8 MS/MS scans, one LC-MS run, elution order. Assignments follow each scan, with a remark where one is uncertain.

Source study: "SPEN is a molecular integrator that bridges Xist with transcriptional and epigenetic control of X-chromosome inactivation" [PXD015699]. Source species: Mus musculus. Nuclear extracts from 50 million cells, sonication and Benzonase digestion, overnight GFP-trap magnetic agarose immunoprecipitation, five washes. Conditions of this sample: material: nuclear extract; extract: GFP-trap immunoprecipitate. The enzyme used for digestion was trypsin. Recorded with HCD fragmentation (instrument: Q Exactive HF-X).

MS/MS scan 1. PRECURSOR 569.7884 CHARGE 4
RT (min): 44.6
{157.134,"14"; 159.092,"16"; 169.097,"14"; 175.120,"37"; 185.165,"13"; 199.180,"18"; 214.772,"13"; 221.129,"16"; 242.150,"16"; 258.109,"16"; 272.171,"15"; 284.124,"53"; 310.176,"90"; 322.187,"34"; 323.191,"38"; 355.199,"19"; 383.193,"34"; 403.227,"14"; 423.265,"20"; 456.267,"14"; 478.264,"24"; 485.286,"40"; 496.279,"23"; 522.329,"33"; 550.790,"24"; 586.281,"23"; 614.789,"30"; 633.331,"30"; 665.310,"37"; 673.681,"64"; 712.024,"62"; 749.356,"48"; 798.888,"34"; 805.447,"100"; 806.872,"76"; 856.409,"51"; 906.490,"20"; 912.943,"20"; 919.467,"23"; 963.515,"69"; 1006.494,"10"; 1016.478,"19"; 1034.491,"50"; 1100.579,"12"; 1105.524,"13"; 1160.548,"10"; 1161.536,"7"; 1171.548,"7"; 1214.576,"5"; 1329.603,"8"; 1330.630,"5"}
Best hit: AADGPSYRGSITHGTPADVLYK, highly likely, 90%
Calculated monoisotopic mass: 2275.1233 Da
Error: +0.5 ppm
Matched intensity: 43%
From protein: Nuclear receptor corepressor 2 (Ncor2, Q9WU42)
Residues the ladder does not order: G4-T12, P16-D18, Y21-K22
Matched peaks:
{157.134,"14" unassigned; 159.092,"16" unassigned; 169.097,"14" unassigned; 175.120,"37" unassigned; 185.165,"13" unassigned; 199.180,"18" unassigned; 214.772,"13" unassigned; 221.129,"16" unassigned; 242.150,"16" unassigned; 258.109,"16" b3; 272.171,"15" unassigned; 284.124,"53" internal PAD; 310.176,"90" y2; 322.187,"34" unassigned; 323.191,"38" unassigned; 355.199,"19" unassigned; 383.193,"34" internal PADV; 403.227,"14" y7++; 423.265,"20" y3; 456.267,"14" unassigned; 478.264,"24" unassigned; 485.286,"40" unassigned; 496.279,"23" internal PADVL; 522.329,"33" y4; 550.790,"24" y10++; 586.281,"23" unassigned; 614.789,"30" unassigned; 633.331,"30" unassigned; 665.310,"37" unassigned; 673.681,"64" y19+++; 712.024,"62" y20+++; 749.356,"48" unassigned; 798.888,"34" unassigned; 805.447,"100" y7; 806.872,"76" unassigned; 856.409,"51" unassigned; 906.490,"20" y8; 912.943,"20" unassigned; 919.467,"23" unassigned; 963.515,"69" y9; 1006.494,"10" unassigned; 1016.478,"19" unassigned; 1034.491,"50" unassigned; 1100.579,"12" y10; 1105.524,"13" unassigned; 1160.548,"10" unassigned; 1161.536,"7" unassigned; 1171.548,"7" unassigned; 1214.576,"5" unassigned; 1329.603,"8" unassigned; 1330.630,"5" unassigned}

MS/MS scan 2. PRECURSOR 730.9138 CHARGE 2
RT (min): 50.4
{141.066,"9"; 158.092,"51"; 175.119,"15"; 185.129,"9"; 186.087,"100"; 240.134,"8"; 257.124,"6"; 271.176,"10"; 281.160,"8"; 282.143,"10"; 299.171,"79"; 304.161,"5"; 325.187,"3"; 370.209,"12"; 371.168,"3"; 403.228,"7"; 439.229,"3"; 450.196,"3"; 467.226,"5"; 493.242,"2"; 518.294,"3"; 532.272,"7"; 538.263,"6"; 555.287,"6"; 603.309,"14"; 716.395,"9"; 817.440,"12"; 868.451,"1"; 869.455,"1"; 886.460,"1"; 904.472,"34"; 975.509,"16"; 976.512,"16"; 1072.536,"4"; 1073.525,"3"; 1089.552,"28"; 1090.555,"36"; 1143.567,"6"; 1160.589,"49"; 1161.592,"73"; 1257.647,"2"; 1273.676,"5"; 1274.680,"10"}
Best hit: unidentified
A peptide near this m/z would explain some peaks: NAIANASTLAEVER (2+), giving 175.12 y1; 186.09 b2; 299.17 b3; 304.16 y2; 370.21 b4; 403.23 y3; 532.27 y4; 555.29 b6; 603.31 y5; 716.40 y6; 817.44 y7; 904.47 y8; 975.51 y9; 1089.55 y10; 1160.59 y11; 1273.68 y12

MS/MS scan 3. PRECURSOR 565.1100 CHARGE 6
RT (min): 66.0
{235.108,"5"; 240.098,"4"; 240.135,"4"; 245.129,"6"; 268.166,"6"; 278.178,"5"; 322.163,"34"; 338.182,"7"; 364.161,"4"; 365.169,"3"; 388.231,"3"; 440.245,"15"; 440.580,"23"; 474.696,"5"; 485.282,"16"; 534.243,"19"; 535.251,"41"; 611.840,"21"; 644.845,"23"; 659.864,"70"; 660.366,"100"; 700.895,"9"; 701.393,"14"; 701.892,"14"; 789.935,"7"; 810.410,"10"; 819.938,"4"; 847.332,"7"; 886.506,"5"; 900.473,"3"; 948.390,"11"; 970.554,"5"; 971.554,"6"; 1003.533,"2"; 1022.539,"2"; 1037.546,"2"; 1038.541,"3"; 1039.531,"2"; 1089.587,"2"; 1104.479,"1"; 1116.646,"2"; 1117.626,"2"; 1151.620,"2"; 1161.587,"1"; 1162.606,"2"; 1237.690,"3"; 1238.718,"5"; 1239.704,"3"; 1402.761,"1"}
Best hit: QQTLNHPEAYKIIEKDIMEGVTADDHMMK, about even, 60%
Matched peaks:
{235.108,"5" unassigned; 240.098,"4" b2-NH3; 240.135,"4" unassigned; 245.129,"6" unassigned; 268.166,"6" unassigned; 278.178,"5" unassigned; 322.163,"34" unassigned; 338.182,"7" unassigned; 364.161,"4" unassigned; 365.169,"3" unassigned; 388.231,"3" unassigned; 440.245,"15" unassigned; 440.580,"23" unassigned; 474.696,"5" y8++; 485.282,"16" unassigned; 534.243,"19" unassigned; 535.251,"41" unassigned; 611.840,"21" unassigned; 644.845,"23" unassigned; 659.864,"70" unassigned; 660.366,"100" unassigned; 700.895,"9" unassigned; 701.393,"14" unassigned; 701.892,"14" unassigned; 789.935,"7" unassigned; 810.410,"10" unassigned; 819.938,"4" unassigned; 847.332,"7" y7; 886.506,"5" unassigned; 900.473,"3" unassigned; 948.390,"11" y8; 970.554,"5" unassigned; 971.554,"6" unassigned; 1003.533,"2" unassigned; 1022.539,"2" unassigned; 1037.546,"2" unassigned; 1038.541,"3" unassigned; 1039.531,"2" unassigned; 1089.587,"2" unassigned; 1104.479,"1" y10; 1116.646,"2" unassigned; 1117.626,"2" unassigned; 1151.620,"2" unassigned; 1161.587,"1" b20-NH3++; 1162.606,"2" unassigned; 1237.690,"3" unassigned; 1238.718,"5" unassigned; 1239.704,"3" unassigned; 1402.761,"1" unassigned}

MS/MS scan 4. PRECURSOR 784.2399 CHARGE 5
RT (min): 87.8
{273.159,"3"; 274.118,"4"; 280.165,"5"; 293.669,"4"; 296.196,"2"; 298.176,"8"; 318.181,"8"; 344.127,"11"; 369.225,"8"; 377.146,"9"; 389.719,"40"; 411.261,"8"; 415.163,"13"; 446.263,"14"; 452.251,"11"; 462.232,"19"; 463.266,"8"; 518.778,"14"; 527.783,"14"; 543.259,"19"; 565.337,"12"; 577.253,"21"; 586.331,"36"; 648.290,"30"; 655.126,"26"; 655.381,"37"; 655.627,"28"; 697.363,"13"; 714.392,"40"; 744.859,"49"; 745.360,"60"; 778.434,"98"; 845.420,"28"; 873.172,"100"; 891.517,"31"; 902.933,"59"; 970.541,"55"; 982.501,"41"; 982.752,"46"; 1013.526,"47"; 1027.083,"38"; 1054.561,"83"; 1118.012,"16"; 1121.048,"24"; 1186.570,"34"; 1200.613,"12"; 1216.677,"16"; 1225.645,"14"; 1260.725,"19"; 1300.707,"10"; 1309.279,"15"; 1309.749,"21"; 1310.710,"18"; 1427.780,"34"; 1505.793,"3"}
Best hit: VFPMDAKPSLLTPPGSILISSPIKPNPLDLPQLQHR, about even, 60%
Matched peaks:
{273.159,"3" unassigned; 274.118,"4" unassigned; 280.165,"5" internal PSL-H2O; 293.669,"4" unassigned; 296.196,"2" unassigned; 298.176,"8" internal PSL; 318.181,"8" unassigned; 344.127,"11" internal PMD; 369.225,"8" unassigned; 377.146,"9" unassigned; 389.719,"40" y6++; 411.261,"8" internal PSLL; 415.163,"13" internal PMDA; 446.263,"14" y7++; 452.251,"11" internal PPGSI; 462.232,"19" unassigned; 463.266,"8" unassigned; 518.778,"14" unassigned; 527.783,"14" unassigned; 543.259,"19" internal PMDAK; 565.337,"12" internal PPGSIL; 577.253,"21" unassigned; 586.331,"36" unassigned; 648.290,"30" unassigned; 655.126,"26" unassigned; 655.381,"37" unassigned; 655.627,"28" unassigned; 697.363,"13" unassigned; 714.392,"40" y12++; 744.859,"49" unassigned; 745.360,"60" unassigned; 778.434,"98" y6; 845.420,"28" unassigned; 873.172,"100" y24+++; 891.517,"31" y7; 902.933,"59" unassigned; 970.541,"55" y17++; 982.501,"41" unassigned; 982.752,"46" unassigned; 1013.526,"47" unassigned; 1027.083,"38" y18++; 1054.561,"83" unassigned; 1118.012,"16" unassigned; 1121.048,"24" unassigned; 1186.570,"34" unassigned; 1200.613,"12" unassigned; 1216.677,"16" y10; 1225.645,"14" unassigned; 1260.725,"19" y23++; 1300.707,"10" b12; 1309.279,"15" unassigned; 1309.749,"21" unassigned; 1310.710,"18" unassigned; 1427.780,"34" y12; 1505.793,"3" unassigned}

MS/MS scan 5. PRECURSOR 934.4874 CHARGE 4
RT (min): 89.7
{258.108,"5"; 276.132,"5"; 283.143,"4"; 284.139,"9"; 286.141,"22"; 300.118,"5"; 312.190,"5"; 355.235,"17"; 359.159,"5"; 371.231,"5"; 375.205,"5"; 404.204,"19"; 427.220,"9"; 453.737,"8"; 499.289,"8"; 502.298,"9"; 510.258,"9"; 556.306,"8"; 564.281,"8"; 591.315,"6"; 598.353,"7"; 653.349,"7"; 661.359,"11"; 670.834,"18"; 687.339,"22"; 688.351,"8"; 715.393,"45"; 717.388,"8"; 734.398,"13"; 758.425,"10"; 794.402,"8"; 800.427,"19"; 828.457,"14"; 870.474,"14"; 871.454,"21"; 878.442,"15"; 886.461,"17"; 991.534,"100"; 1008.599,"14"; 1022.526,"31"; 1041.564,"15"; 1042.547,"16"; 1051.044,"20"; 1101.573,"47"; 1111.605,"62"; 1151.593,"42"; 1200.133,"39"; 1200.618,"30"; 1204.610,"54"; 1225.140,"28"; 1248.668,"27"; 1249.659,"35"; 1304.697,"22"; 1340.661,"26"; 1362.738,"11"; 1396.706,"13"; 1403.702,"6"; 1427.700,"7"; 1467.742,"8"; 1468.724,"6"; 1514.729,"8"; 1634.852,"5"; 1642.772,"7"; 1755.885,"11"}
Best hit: LQKEVDNWNPLTDTVPIHSWIHPWLPLMQAR, highly likely, 90%
Calculated monoisotopic mass: 3733.9191 Da
Error: +0.4 ppm
Matched intensity: 33%
From protein: Tuftelin-interacting protein 11 (Tfip11, Q9ERA6)
Residues the ladder does not order: L1-E4, D6-N9, P10-V15, P16-I17, S19-I21, P23-L25, P26-R31
Matched peaks:
{258.108,"5" unassigned; 276.132,"5" unassigned; 283.143,"4" unassigned; 284.139,"9" unassigned; 286.141,"22" unassigned; 300.118,"5" unassigned; 312.190,"5" internal PLT; 355.235,"17" unassigned; 359.159,"5" unassigned; 371.231,"5" unassigned; 375.205,"5" unassigned; 404.204,"19" unassigned; 427.220,"9" internal PLTD; 453.737,"8" unassigned; 499.289,"8" b4; 502.298,"9" unassigned; 510.258,"9" unassigned; 556.306,"8" y9++; 564.281,"8" b9++; 591.315,"6" y14+++; 598.353,"7" b5; 653.349,"7" unassigned; 661.359,"11" y16+++; 670.834,"18" unassigned; 687.339,"22" unassigned; 688.351,"8" unassigned; 715.393,"45" y6; 717.388,"8" unassigned; 734.398,"13" internal PIHSWI; 758.425,"10" unassigned; 794.402,"8" unassigned; 800.427,"19" unassigned; 828.457,"14" unassigned; 870.474,"14" unassigned; 871.454,"21" unassigned; 878.442,"15" unassigned; 886.461,"17" y14++; 991.534,"100" y16++; 1008.599,"14" unassigned; 1022.526,"31" unassigned; 1041.564,"15" unassigned; 1042.547,"16" unassigned; 1051.044,"20" b18++; 1101.573,"47" unassigned; 1111.605,"62" y9; 1151.593,"42" unassigned; 1200.133,"39" unassigned; 1200.618,"30" unassigned; 1204.610,"54" unassigned; 1225.140,"28" unassigned; 1248.668,"27" y10; 1249.659,"35" unassigned; 1304.697,"22" y22++; 1340.661,"26" unassigned; 1362.738,"11" unassigned; 1396.706,"13" unassigned; 1403.702,"6" unassigned; 1427.700,"7" unassigned; 1467.742,"8" unassigned; 1468.724,"6" unassigned; 1514.729,"8" unassigned; 1634.852,"5" y13; 1642.772,"7" unassigned; 1755.885,"11" unassigned}

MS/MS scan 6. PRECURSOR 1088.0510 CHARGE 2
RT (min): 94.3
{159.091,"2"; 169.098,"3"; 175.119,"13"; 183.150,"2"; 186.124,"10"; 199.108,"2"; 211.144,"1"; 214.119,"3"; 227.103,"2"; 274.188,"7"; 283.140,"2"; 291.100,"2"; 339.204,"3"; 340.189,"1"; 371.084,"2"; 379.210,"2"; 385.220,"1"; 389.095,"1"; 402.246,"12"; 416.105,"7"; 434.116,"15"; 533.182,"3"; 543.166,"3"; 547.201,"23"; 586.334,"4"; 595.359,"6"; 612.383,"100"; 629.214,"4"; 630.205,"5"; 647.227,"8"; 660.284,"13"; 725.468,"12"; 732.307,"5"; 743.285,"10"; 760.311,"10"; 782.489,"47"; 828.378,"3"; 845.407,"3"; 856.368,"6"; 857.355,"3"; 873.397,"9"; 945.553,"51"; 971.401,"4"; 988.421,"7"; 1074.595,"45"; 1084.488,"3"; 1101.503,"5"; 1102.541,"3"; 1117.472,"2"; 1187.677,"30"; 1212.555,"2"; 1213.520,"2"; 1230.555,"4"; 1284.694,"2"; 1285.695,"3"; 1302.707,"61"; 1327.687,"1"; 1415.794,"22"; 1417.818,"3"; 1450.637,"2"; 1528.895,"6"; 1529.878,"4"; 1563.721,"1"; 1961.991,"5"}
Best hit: none found

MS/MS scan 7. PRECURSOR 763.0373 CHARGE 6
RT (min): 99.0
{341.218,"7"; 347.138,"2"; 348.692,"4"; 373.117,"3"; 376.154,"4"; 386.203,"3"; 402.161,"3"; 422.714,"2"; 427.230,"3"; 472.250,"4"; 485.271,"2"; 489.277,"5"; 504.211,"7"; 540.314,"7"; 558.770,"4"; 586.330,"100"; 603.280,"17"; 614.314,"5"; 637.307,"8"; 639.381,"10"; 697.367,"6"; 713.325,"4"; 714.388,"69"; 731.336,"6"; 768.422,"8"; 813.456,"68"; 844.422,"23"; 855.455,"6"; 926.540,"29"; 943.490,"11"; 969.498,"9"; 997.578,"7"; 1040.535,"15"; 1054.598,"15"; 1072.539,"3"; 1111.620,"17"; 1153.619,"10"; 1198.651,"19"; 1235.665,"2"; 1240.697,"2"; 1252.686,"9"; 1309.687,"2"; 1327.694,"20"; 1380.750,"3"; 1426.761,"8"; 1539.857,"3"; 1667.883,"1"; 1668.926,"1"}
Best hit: no peptide assigned

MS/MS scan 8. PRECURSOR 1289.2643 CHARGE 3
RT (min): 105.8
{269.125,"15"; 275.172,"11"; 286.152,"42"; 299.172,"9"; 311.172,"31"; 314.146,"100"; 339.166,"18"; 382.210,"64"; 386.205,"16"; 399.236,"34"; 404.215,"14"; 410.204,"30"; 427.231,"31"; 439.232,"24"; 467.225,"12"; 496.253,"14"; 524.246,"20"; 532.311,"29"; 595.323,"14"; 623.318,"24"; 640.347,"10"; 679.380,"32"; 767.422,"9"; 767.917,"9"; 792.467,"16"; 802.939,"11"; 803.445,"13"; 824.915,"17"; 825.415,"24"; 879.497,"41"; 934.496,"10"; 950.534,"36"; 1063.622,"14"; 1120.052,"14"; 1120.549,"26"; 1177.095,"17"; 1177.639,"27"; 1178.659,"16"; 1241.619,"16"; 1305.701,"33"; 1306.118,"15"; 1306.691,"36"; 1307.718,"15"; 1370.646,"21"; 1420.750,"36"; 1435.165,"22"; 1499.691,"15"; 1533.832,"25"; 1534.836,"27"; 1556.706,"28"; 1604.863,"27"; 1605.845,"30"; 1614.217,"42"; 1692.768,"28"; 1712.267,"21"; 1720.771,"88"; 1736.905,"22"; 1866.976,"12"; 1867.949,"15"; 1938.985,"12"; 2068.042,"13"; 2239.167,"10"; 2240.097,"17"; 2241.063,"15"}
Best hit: AGNALGGVDNEEEEELGDEAMMALDQNLASLFKEQK, almost certain, 99%
Calculated monoisotopic mass: 3864.7670 Da
Error: +1.1 ppm
Matched intensity: 47%
From protein: Myb-binding protein 1A (Mybbp1a, Q7TPV4)
Residues the ladder does not order: A1-A4, G6-V8, D9-L16, G17-M22, D25-N27, Q35-K36
Matched peaks:
{269.125,"15" unassigned; 275.172,"11" y2; 286.152,"42" a4; 299.172,"9" internal NAL; 311.172,"31" unassigned; 314.146,"100" b4; 339.166,"18" unassigned; 382.210,"64" unassigned; 386.205,"16" y3-H2O; 399.236,"34" a5; 404.215,"14" y3; 410.204,"30" b5-NH3; 427.231,"31" b5; 439.232,"24" unassigned; 467.225,"12" b6-NH3; 496.253,"14" unassigned; 524.246,"20" b7-NH3; 532.311,"29" y4; 595.323,"14" unassigned; 623.318,"24" b8-NH3; 640.347,"10" b8; 679.380,"32" y5; 767.422,"9" y13++; 767.917,"9" y13++ M+1; 792.467,"16" y6; 802.939,"11" y14++; 803.445,"13" y14++ M+1; 824.915,"17" unassigned; 825.415,"24" unassigned; 879.497,"41" y7; 934.496,"10" unassigned; 950.534,"36" y8; 1063.622,"14" y9; 1120.052,"14" y20++; 1120.549,"26" y20++ M+1; 1177.095,"17" unassigned; 1177.639,"27" unassigned; 1178.659,"16" unassigned; 1241.619,"16" unassigned; 1305.701,"33" unassigned; 1306.118,"15" unassigned; 1306.691,"36" unassigned; 1307.718,"15" unassigned; 1370.646,"21" unassigned; 1420.750,"36" y12; 1435.165,"22" unassigned; 1499.691,"15" unassigned; 1533.832,"25" y13; 1534.836,"27" y13 M+1; 1556.706,"28" unassigned; 1604.863,"27" y14; 1605.845,"30" unassigned; 1614.217,"42" unassigned; 1692.768,"28" unassigned; 1712.267,"21" unassigned; 1720.771,"88" unassigned; 1736.905,"22" unassigned; 1866.976,"12" unassigned; 1867.949,"15" unassigned; 1938.985,"12" unassigned; 2068.042,"13" unassigned; 2239.167,"10" unassigned; 2240.097,"17" unassigned; 2241.063,"15" unassigned}